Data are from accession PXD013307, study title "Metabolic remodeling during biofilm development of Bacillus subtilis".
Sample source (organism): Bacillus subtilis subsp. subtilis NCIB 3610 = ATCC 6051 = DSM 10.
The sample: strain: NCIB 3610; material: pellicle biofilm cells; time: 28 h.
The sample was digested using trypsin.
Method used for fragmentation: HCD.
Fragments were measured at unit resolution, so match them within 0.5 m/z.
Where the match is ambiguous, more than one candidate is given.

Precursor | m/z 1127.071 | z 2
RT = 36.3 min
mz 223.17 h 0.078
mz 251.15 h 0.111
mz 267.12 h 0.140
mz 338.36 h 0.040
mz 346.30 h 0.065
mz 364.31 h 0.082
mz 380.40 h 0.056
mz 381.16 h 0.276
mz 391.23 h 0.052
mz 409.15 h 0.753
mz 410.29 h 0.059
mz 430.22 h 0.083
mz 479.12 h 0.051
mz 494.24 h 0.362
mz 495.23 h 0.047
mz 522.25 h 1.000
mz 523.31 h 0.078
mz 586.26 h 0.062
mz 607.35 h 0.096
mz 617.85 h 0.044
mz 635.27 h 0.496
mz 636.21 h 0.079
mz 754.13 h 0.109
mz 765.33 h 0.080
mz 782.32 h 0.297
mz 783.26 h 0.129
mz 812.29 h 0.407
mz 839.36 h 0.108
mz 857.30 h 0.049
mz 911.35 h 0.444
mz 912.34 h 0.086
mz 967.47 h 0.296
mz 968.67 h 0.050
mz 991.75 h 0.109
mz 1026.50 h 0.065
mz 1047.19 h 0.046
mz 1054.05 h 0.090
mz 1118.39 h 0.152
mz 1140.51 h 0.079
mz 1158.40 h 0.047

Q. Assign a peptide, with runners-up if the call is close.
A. AAEHILFGQPYDVPERPADK
Posterior probability: 99%

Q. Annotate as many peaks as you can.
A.
430.22  y4+
586.26  y5+
812.29  y7+
911.35  y8+
1026.50  y9+
991.75  y17++
409.15  b4+
522.25  b5+
635.27  b6+
782.32  b7+
839.36  b8+
967.47  b9+
1054.05  b19++
391.23  b4-H2O+
765.33  b7-NH3+
381.16  a4+
494.24  a5+
607.35  a6+
410.29  b4+ isotope
523.31  b5+ isotope
636.21  b6+ isotope
783.26  b7+ isotope
912.34  y8+ isotope

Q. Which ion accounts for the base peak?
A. m/z 522.25 is labelled b5+, which refers to the first 5 residues (AAEHI), charge 1+.

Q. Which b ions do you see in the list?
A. b4, b5, b6, b7, b8, b9 and b19.

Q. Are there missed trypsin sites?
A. Count: 0.

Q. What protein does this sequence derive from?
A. Penicillin-binding protein 4* (pbpE, P32959), residues 342 to 361.